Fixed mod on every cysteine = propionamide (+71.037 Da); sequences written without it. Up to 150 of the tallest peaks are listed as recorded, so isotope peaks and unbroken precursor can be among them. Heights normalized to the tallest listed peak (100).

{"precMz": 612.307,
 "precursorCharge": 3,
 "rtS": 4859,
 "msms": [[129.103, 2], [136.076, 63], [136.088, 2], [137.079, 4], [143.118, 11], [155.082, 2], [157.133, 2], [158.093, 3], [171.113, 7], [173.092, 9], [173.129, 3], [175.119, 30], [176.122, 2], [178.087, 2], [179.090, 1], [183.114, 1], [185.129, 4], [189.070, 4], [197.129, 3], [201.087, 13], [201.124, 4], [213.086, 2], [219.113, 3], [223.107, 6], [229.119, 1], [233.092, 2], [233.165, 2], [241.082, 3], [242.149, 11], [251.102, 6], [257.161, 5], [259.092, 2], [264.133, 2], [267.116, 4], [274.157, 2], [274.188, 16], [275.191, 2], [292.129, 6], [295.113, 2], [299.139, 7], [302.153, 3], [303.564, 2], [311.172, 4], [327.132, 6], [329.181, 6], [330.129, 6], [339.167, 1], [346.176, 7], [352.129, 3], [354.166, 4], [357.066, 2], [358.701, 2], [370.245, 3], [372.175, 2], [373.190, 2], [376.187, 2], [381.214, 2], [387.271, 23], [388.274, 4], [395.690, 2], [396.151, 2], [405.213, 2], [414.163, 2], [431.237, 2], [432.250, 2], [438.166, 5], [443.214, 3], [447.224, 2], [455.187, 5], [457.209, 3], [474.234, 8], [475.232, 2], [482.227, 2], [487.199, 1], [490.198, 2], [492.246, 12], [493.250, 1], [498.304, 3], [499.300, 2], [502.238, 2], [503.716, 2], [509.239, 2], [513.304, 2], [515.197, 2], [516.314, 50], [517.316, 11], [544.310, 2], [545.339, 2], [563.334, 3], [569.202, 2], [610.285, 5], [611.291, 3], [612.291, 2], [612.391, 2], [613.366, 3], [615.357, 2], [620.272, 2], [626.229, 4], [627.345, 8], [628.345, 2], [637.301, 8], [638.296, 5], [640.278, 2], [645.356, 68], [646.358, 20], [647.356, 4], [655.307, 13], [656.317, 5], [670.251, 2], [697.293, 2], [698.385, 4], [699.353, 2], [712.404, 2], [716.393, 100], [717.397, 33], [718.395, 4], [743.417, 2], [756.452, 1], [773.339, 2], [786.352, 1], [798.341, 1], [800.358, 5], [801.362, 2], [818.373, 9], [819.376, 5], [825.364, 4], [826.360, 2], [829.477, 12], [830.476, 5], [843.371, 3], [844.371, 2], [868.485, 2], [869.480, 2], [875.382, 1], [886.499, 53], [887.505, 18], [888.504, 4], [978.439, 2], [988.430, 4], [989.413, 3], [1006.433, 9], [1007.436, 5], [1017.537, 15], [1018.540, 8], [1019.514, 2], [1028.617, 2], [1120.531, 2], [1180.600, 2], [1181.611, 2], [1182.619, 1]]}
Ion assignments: y6 716.393; y5 645.356; imm Y 136.076; y8 886.499; y4 516.314; y6 isotope 717.397; y1 175.119; y3 387.271; y5 isotope 646.358; y8 isotope 887.505; y2 274.188; y9 1017.537; b5 655.307; AE internal 201.087; b4 492.246; y7 829.477; GL-CO internal 143.118; y4 isotope 517.316; LQ internal 242.149; AE-CO internal 173.092; b8 1006.433; b6 818.373; b4-H2O 474.234; b5-H2O 637.301; y5-H2O 627.345; y9 isotope 1018.540; YY-CO internal 299.139; b3-H2O 346.176; GL internal 171.113; SLQ internal 329.181; YY internal 327.132; b2 251.102; AEE internal 330.129; QY internal 292.129; a2 223.107; b6 isotope 819.376; b6-H2O 800.358; b8 isotope 1007.436; y7 isotope 830.476; y2-NH3 257.161; SLQ-H2O internal 311.172; SL internal 201.124; y6 2nd isotope 718.395; YM-CO internal 267.116; y3 isotope 388.274; imm Y isotope 137.079; y8 2nd isotope 888.504; MG internal 189.070; b8-H2O 988.430; y6-H2O 698.385; EEL-H2O internal 354.166; y5 2nd isotope 647.356; LA internal 185.129; y1-NH3 158.093; y4-H2O 498.304; MGL internal 302.153; y3-NH3 370.245; b8-NH3 989.413; LAEE internal 443.214; SL-CO internal 173.129; EE-H2O internal 241.082; b6-H2O isotope 801.362; LA-CO internal 157.133; EEL internal 372.175; y8-H2O 868.485; y5-H2O isotope 628.345; b2-H2O 233.092; YYMG internal 515.197; a8 978.439; y10 1180.600; LQY internal 405.213; QY-CO internal 264.133; y1 isotope 176.122; EE internal 259.092; MGLA internal 373.190; y6(2+) 358.701; YM internal 295.113; y2 isotope 275.191; y10 isotope 1181.611; b4 isotope 493.250; SL-H2O internal 183.114; y10 2nd isotope 1182.619
Likeliest peptide: YSLQYYMGLAEELVR - almost certain
Modifications: none; Elemental formula: C84H127N19O25S; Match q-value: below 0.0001; Source protein: Pyruvate carboxylase, mitochondrial (PC, Q29RK2); Protein positions: 718-732; Measured neutral mass: 1833.899 Da

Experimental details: Taxonomy: Bos taurus. Experimental condition: strain: German Holstein; material: kidney cortex and medulla; medium: total mixed ration, 15% crude protein. Digestion: trypsin. Run on Q Exactive HF.